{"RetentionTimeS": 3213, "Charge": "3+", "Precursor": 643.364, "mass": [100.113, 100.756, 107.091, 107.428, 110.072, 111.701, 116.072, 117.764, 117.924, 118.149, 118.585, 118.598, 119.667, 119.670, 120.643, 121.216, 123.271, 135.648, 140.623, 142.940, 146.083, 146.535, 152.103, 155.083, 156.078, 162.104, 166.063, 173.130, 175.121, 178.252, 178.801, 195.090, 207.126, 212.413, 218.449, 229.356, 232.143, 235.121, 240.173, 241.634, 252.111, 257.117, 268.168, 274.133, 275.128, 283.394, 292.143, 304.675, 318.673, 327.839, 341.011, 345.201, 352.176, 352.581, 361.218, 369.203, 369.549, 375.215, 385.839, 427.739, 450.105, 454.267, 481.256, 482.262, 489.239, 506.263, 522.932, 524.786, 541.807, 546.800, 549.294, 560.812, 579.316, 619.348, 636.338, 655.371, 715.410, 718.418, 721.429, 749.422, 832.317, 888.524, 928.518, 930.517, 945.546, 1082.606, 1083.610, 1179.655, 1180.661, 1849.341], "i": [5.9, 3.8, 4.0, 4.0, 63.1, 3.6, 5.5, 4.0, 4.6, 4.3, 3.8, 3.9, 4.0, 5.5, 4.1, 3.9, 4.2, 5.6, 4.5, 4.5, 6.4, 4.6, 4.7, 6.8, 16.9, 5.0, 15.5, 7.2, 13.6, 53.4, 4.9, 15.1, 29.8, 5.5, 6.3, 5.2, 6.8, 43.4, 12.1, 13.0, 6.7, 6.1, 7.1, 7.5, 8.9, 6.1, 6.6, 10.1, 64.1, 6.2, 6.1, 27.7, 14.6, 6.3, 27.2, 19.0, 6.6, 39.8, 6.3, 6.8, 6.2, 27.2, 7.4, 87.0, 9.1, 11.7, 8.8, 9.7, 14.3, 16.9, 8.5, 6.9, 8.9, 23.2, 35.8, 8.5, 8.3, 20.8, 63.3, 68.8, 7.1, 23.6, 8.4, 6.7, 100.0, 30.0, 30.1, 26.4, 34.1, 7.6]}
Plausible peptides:
1. [TMT6plex]-DHPGLPHGGLVIHHGR	near certain
Modified residues: a TMT 6/10/11-plex tag on the N-terminus
Chemical formula: C83[13C]4H135N28[15N]O21
Monoisotopic mass: 1927.0492 Da
Cleavages seen: 15 of 15
Organism: Desulfitobacterium hafniense
Neutral mass: 1927.070 Da
Ions assigned:
- 110.072: immonium H
- 155.083: int. PG
- 175.121: y1
- 195.090: int. HG
- 207.126: int. HP-CO
- 232.143: y2
- 235.121: int. HP
- 241.634: b2 2+
- 252.111: int. HGG
- 268.168: int. PGL
- 275.128: int. HH
- 292.143: int. HPG
- 318.673: b4 2+
- 345.201: b1
- 352.176: y3-NH3
- 369.203: y3
- 375.215: b5 2+
- 454.267: a2
- 482.262: b2
- 489.239: y4-NH3
- 506.263: y4
- 541.807: y10 2+
- 549.294: b9 2+
- 579.316: b3
- 619.348: y5
- 636.338: b4
- 655.371: b11 2+
- 718.418: y6
- 721.429: a5
- 749.422: b5
- 888.524: y8
- 928.518: y9-NH3
- 945.546: y9
- 1082.606: y10
- 1083.610: y10 M+1
- 1179.655: y11
- 1180.661: y11 M+1

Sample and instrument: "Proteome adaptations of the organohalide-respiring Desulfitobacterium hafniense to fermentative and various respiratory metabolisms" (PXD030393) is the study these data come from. This one is from Desulfitobacterium hafniense DCB-2. Experimental condition: strain: DCB-2; material: cells; extract: OFF-Gel peptide fraction; fraction: 10. enzyme=trypsin. Fragmentation was carried out by HCD, with Orbitrap Fusion Lumos as the instrument.